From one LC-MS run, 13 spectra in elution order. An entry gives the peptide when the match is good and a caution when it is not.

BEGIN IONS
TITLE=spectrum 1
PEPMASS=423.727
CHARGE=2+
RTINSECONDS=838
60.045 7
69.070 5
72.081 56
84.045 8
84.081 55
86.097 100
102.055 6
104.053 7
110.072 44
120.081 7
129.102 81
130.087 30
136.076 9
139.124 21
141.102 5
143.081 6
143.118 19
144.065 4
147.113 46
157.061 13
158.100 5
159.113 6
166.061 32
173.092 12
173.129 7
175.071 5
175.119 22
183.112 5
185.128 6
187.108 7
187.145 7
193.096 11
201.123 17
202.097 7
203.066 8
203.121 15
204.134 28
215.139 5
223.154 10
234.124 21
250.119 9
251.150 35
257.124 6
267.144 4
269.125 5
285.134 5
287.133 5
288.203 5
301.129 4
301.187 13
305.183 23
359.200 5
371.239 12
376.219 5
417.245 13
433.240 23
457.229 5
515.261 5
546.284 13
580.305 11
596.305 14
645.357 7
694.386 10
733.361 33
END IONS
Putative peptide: IH[Oxidation]FGATGK (prob. 30%); else other (prob. 70%)
Peak annotations: K-NH3 immonium = 84.08 | L/I immonium = 86.10 | H immonium = 110.07 | F immonium = 120.08 | y(1)-H2O = 129.10 | y(1)-NH3 = 130.09 | y(1) = 147.11 | y(2)-NH3 = 187.11 | y(2) = 204.13 | b(2) = 267.14 | internal GATG = 287.13 | y(3) = 305.18 | y(4) = 376.22 | y(5) = 433.24 | y(6) = 580.31 | y(7) = 733.36

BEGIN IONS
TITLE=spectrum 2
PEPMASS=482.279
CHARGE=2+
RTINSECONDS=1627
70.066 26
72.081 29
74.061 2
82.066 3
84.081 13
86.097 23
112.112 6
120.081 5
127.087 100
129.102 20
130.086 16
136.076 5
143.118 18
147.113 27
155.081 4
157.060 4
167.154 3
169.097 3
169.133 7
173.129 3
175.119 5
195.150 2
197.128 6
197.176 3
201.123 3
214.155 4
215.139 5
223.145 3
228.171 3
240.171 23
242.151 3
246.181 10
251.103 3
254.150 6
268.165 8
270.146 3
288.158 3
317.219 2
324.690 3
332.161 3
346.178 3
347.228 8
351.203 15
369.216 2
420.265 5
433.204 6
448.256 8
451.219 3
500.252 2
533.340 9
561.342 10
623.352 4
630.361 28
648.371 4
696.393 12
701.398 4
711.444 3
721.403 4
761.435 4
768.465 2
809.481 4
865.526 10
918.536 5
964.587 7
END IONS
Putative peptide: [Carbamidomethyl]-PLYSVTVK (prob. 90%)
Formula: C45H74N10O13
Matched intensity: 62%
Taxon: Mus musculus
Order not shown by the fragments: Y3-V5
Peak annotations: P immonium = 70.07 | V immonium = 72.08 | T immonium = 74.06 | K-NH3 immonium = 84.08 | L/I immonium = 86.10 | a(1) = 127.09 | y(1)-H2O = 129.10 | y(1)-NH3 = 130.09 | Y immonium = 136.08 | y(1) = 147.11 | b(1) = 155.08 | internal VT-CO = 173.13 | internal VT = 201.12 | y(4)-NH3^2+ = 215.14 | y(2)-H2O = 228.17 | a(2) = 240.17 | y(2) = 246.18 | internal YS = 251.10 | b(2) = 268.17 | internal SVT-H2O = 270.15 | internal SVT = 288.16 | y(3) = 347.23 | internal YSVT = 451.22 | b(4)-H2O = 500.25 | y(6) = 696.39 | y(7) = 809.48

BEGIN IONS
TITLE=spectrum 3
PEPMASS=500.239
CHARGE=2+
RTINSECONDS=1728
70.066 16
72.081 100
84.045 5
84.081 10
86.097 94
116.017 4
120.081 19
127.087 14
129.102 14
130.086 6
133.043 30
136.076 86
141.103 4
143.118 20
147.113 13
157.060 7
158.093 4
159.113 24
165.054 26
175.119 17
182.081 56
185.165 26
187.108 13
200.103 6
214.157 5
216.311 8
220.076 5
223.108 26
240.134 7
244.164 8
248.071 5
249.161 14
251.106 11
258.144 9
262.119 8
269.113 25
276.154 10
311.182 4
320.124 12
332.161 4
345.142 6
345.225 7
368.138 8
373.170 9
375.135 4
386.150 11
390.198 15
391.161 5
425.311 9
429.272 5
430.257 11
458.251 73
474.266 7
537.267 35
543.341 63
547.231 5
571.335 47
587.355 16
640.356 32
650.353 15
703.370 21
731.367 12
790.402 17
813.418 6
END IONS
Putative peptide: [Carbamidomethyl]-RPFIC[Carbamidomethyl]SY (prob. 60%); else other (prob. 40%)
Peak annotations: P immonium = 70.07 | L/I immonium = 86.10 | F immonium = 120.08 | C(cam) immonium = 133.04 | Y immonium = 136.08 | y(1) = 182.08 | y(2)-H2O = 251.11 | y(2) = 269.11 | b(2) = 311.18 | a(3) = 430.26 | b(3) = 458.25 | a(4) = 543.34 | b(4) = 571.34 | a(5) = 703.37 | b(5) = 731.37

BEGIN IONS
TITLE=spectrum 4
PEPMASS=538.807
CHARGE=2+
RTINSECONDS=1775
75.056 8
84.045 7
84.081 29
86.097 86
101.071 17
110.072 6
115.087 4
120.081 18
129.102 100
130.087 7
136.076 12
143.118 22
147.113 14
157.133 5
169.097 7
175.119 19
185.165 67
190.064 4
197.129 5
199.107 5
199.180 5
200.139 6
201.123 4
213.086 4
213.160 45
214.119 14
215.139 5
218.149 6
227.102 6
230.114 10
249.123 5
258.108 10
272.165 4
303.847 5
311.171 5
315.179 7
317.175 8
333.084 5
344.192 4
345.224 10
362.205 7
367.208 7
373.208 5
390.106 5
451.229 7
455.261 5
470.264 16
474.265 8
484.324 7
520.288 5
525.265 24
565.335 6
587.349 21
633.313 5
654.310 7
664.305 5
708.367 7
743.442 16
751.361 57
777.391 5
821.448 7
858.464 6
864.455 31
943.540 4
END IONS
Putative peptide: [Carbamidomethyl]-VGANITFVAK (prob. 40%); else other (prob. 60%)
Peak annotations: K-NH3 immonium = 84.08 | L/I immonium = 86.10 | F immonium = 120.08 | a(1) = 129.10 | y(1)-NH3 = 130.09 | y(1) = 147.11 | y(2)-H2O = 200.14 | y(2)-NH3 = 201.12 | b(2) = 214.12 | y(2) = 218.15 | internal ITF = 362.21 | y(5) = 565.34

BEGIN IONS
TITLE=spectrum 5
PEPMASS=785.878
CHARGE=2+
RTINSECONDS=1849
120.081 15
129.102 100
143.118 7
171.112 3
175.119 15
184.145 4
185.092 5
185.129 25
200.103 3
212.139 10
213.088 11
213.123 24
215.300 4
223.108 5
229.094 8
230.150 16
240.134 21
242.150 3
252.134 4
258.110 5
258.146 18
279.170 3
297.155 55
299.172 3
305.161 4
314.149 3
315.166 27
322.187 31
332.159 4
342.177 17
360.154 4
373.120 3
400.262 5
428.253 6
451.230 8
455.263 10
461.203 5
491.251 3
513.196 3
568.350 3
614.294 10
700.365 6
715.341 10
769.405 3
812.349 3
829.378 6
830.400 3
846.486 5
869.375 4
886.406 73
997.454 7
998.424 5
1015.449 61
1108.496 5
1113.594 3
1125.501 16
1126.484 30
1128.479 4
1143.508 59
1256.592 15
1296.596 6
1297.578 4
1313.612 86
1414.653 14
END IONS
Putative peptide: [Carbamidomethyl]-VTGLQEGNTYEFR (prob. 85%); else other (prob. 15%)
Formula: C68H103N19O24
Matched intensity: 78%
Taxon: Mus musculus
Order not shown by the fragments: none
Peak annotations: F immonium = 120.08 | a(1) = 129.10 | internal GL-CO = 143.12 | internal GL = 171.11 | y(1) = 175.12 | a(2) = 230.15 | b(2)-H2O = 240.13 | internal LQ = 242.15 | internal QE = 258.11 | b(2) = 258.15 | b(3)-H2O = 297.16 | internal GLQ = 299.17 | y(2)-NH3 = 305.16 | b(3) = 315.17 | y(2) = 322.19 | b(4) = 428.25 | y(3) = 451.23 | y(4) = 614.29 | y(5) = 715.34 | y(6) = 829.38 | y(7)-NH3 = 869.38 | y(7) = 886.41 | y(8)-NH3 = 998.42 | y(8) = 1015.45 | y(9)-H2O = 1125.50 | y(9)-NH3 = 1126.48 | y(9) = 1143.51 | y(10) = 1256.59 | y(11)-NH3 = 1296.60 | y(11) = 1313.61 | y(12) = 1414.65

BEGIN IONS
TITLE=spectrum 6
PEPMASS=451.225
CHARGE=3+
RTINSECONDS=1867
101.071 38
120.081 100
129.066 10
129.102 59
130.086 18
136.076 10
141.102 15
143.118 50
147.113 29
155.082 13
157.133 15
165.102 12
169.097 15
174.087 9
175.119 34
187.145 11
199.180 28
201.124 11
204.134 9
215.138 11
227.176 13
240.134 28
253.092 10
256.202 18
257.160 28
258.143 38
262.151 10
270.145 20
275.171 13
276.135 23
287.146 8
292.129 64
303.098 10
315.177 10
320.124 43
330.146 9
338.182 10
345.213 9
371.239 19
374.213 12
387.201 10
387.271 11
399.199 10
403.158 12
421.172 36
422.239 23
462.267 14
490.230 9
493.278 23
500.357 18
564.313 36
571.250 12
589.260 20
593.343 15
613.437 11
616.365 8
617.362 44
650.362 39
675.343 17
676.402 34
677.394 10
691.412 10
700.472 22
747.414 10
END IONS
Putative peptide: [Carbamidomethyl]-DFTPAAQAAFQK (prob. 70%); else other (prob. 30%)
Peak annotations: Q immonium = 101.07 | F immonium = 120.08 | y(1)-H2O = 129.10 | y(1)-NH3 = 130.09 | y(1) = 147.11 | internal PAA = 240.13 | y(2)-H2O = 257.16 | y(2)-NH3 = 258.14 | internal TPA = 270.15 | y(2) = 275.17 | a(2) = 292.13 | b(2) = 320.12 | b(3)-H2O = 403.16 | b(3) = 421.17 | y(3) = 422.24 | y(4) = 493.28 | y(5) = 564.31 | b(5)-H2O = 571.25 | b(5) = 589.26 | y(6)-NH3 = 675.34

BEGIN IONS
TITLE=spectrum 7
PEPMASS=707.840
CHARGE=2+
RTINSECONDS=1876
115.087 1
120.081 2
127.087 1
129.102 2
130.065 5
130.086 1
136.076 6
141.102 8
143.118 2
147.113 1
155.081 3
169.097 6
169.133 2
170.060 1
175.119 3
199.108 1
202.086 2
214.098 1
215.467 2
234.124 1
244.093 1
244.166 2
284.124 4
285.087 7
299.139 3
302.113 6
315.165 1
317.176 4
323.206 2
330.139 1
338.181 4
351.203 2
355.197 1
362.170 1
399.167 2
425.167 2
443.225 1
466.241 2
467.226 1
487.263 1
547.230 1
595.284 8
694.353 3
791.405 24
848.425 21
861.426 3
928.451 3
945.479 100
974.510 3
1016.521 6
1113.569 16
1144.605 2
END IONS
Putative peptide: WDPAPGPVQ[Deamidated]QYR (prob. 55%); else WDPAPGPVQQ[Deamidated]YR (prob. 40%)
Taxon: Mus musculus
Peak annotations (top candidate): internal PG-CO = 127.09 | Y immonium = 136.08 | internal PA-CO = 141.10 | internal PG = 155.08 | internal PA = 169.10 | y(1) = 175.12 | internal DPA = 284.12 | b(2) = 302.11 | y(2) = 338.18 | internal PGPV = 351.20 | b(3) = 399.17 | y(3) = 466.24 | y(4) = 595.28 | y(5) = 694.35 | y(6) = 791.41 | y(7) = 848.43 | y(8)-NH3 = 928.45 | y(8) = 945.48 | y(9) = 1016.52 | y(10) = 1113.57

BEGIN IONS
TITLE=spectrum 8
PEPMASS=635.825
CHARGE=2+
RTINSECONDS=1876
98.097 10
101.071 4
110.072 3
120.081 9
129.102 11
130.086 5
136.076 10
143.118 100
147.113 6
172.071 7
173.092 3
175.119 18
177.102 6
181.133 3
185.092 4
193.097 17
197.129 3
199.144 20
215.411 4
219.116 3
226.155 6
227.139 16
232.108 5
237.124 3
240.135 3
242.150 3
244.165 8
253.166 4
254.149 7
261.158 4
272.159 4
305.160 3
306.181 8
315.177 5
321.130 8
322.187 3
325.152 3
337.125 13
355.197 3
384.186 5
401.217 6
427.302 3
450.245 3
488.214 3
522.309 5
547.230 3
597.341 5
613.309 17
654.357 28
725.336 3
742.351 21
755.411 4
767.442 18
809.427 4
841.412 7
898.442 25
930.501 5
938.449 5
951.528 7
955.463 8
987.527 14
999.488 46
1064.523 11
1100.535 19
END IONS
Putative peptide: unidentified

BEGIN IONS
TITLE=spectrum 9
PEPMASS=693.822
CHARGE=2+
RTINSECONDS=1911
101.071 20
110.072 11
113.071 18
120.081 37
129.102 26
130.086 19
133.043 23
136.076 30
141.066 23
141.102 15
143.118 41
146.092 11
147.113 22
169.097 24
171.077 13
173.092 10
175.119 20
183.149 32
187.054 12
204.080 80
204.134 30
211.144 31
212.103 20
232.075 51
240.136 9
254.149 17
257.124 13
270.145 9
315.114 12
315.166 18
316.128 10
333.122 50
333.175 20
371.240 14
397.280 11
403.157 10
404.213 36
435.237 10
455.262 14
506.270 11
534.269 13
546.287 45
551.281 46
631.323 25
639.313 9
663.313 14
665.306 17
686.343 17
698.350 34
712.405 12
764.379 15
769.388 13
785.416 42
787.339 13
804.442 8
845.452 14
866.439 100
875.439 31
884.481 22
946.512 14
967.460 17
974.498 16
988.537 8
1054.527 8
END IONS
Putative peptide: C[Carbamidomethyl]ATSTPAFFAE[Carbamidomethyl]K (prob. 75%); else other (prob. 25%)
Peak annotations: F immonium = 120.08 | y(1)-H2O = 129.10 | y(1)-NH3 = 130.09 | a(1) = 133.04 | y(1) = 147.11 | a(2) = 204.08 | b(2) = 232.08 | internal TPA = 270.15 | b(3)-H2O = 315.11 | y(2)-H2O = 315.17 | b(3) = 333.12 | y(2) = 333.18 | y(3) = 404.21 | internal PAFFA = 534.27 | y(4) = 551.28 | y(5) = 698.35 | y(6) = 769.39 | y(7) = 866.44 | y(9) = 1054.53

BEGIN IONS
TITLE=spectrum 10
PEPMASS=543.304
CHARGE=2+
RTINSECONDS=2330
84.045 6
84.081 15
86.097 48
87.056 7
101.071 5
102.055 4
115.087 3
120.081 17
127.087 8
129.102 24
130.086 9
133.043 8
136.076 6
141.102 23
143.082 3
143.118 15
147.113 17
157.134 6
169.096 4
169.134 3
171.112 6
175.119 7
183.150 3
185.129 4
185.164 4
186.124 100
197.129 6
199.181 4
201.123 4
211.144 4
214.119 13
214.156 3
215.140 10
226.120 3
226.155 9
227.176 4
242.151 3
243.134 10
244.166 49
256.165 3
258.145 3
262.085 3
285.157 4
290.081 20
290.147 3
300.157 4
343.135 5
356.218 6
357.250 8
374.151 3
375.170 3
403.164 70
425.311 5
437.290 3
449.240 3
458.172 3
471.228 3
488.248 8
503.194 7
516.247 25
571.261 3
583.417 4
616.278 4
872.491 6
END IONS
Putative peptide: [Carbamidomethyl]-GVC[Carbamidomethyl]ELLIPK (prob. 75%); else other (prob. 25%)
Peak annotations: E-H2O immonium = 84.05 | K-NH3 immonium = 84.08 | L/I immonium = 86.10 | a(1) = 87.06 | E immonium = 102.06 | y(1)-H2O = 129.10 | y(1)-NH3 = 130.09 | C(cam) immonium = 133.04 | y(1) = 147.11 | internal IP-CO = 183.15 | a(2) = 186.12 | internal LL-CO = 199.18 | internal IP = 211.14 | b(2) = 214.12 | internal EL-CO = 215.14 | y(2)-H2O = 226.16 | internal LL = 227.18 | internal EL = 243.13 | y(2) = 244.17 | internal C[Carbamidomethyl]E-CO = 262.09 | internal C[Carbamidomethyl]E = 290.08 | internal ELL = 356.22 | y(3) = 357.25 | b(3) = 374.15 | internal C[Carbamidomethyl]EL = 403.16 | b(4) = 503.19 | internal C[Carbamidomethyl]ELL = 516.25 | y(5) = 583.42 | b(5) = 616.28 | y(7) = 872.49

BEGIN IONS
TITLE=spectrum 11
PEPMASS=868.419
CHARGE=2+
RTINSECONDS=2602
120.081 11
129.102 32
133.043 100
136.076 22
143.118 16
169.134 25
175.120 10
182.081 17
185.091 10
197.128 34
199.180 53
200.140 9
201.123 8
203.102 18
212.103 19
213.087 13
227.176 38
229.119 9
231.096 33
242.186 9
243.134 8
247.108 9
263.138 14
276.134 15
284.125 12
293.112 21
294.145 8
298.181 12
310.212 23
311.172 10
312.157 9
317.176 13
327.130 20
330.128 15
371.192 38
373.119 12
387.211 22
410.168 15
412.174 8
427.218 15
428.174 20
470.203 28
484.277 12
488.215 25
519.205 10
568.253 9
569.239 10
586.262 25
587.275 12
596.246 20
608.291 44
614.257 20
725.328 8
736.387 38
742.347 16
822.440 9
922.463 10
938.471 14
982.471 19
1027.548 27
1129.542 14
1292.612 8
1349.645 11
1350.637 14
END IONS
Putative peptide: LLC[Carbamidomethyl]PDNTWKPVTEY (prob. 99%)
Formula: C79H118N18O24S
Matched intensity: 40%
Taxon: Mus musculus
Cleavage: one end was not made by the enzyme
Order not shown by the fragments: P4-T7, P10-V11, T12-E13
Peak annotations: C(cam) immonium = 133.04 | Y immonium = 136.08 | y(1) = 182.08 | a(2) = 199.18 | b(2) = 227.18 | y(2)-H2O = 293.11 | internal PDN = 327.13 | internal C[Carbamidomethyl]PD = 373.12 | b(3) = 387.21 | y(3) = 412.17 | internal PVTE = 427.22 | y(5) = 608.29 | internal PDNTW = 614.26 | y(6) = 736.39 | internal PDNTWK = 742.35 | y(7) = 922.46 | y(11) = 1349.65 | y(11) M+1 = 1350.64

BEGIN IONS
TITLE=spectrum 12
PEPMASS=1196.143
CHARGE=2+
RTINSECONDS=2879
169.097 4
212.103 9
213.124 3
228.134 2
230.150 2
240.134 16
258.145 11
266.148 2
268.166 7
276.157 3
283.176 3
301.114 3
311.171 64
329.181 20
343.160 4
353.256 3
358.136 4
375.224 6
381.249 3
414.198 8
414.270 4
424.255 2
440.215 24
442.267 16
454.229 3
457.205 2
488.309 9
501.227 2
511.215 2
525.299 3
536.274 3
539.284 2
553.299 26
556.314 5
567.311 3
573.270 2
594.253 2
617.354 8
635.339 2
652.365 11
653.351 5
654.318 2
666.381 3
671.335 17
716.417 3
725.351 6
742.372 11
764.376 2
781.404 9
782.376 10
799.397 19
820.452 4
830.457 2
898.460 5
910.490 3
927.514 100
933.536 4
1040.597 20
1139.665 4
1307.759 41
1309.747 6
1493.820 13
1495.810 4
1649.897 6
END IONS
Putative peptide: [Carbamidomethyl]-ISAINDAGVGEPAVIPNVEIVEK (prob. 70%); else other (prob. 30%)
Peak annotations: internal PA = 169.10 | internal PN = 212.10 | internal IN = 228.13 | a(2) = 230.15 | b(2)-H2O = 240.13 | b(2) = 258.15 | internal PAV = 268.17 | y(2) = 276.16 | internal NDA = 301.11 | b(3)-H2O = 311.17 | b(3) = 329.18 | internal IND = 343.16 | internal NDAG = 358.14 | y(3) = 375.22 | internal PAVI = 381.25 | internal AIND = 414.20 | a(4) = 414.27 | b(4)-H2O = 424.26 | internal PNVE = 440.22 | b(4) = 442.27 | y(4) = 488.31 | b(5)-NH3 = 539.28 | internal PNVEI = 553.30 | b(5) = 556.31 | y(5) = 617.35 | internal PNVEIV = 652.37 | b(6) = 671.34 | y(6) = 716.42 | b(7)-NH3 = 725.35 | b(7) = 742.37 | b(8)-NH3 = 782.38 | b(8) = 799.40 | y(7) = 830.46 | b(9) = 898.46 | y(8)-NH3 = 910.49 | y(8) = 927.51 | y(9) = 1040.60 | y(10) = 1139.67 | y(12) = 1307.76 | y(14) = 1493.82 | y(16) = 1649.90

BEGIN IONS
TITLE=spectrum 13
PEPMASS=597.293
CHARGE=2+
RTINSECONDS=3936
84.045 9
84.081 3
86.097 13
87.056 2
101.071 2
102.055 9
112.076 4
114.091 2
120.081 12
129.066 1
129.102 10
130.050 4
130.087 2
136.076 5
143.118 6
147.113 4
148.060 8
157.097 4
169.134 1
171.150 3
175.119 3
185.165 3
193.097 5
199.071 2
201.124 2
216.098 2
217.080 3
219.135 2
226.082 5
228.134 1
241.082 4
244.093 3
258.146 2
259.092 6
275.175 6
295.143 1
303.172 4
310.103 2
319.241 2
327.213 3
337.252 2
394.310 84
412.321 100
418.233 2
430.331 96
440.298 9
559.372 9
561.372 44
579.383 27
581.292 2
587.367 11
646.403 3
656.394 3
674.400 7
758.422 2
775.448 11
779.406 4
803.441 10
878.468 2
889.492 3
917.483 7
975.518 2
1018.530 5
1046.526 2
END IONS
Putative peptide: RIGIFSENEE (prob. 95%)
Formula: C51H80N14O19
Matched intensity: 24%
Taxon: Mus musculus
Cleavage: one end was not made by the enzyme
Order not shown by the fragments: R1-G3
Peak annotations: E-H2O immonium = 84.05 | L/I immonium = 86.10 | N immonium = 87.06 | E immonium = 102.06 | F immonium = 120.08 | y(1)-H2O = 130.05 | y(1) = 148.06 | y(2)-H2O = 259.09 | b(3) = 327.21 | b(4) = 440.30 | a(5) = 559.37 | b(5) = 587.37 | a(6) = 646.40 | b(6)-H2O = 656.39 | b(6) = 674.40 | a(7) = 775.45 | b(7) = 803.44 | a(8) = 889.49 | b(8) = 917.48 | a(9) = 1018.53 | b(9) = 1046.53

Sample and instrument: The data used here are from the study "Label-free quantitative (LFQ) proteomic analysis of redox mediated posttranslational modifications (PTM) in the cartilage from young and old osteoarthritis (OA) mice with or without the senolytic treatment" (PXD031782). Organism: Mus musculus. Sample details: strain: C57BL/6; material: knee joint cartilage; health: osteoarthritis (anterior cruciate ligament transection). Protein digestion was performed with trypsin. Spectra were acquired on Q Exactive HF.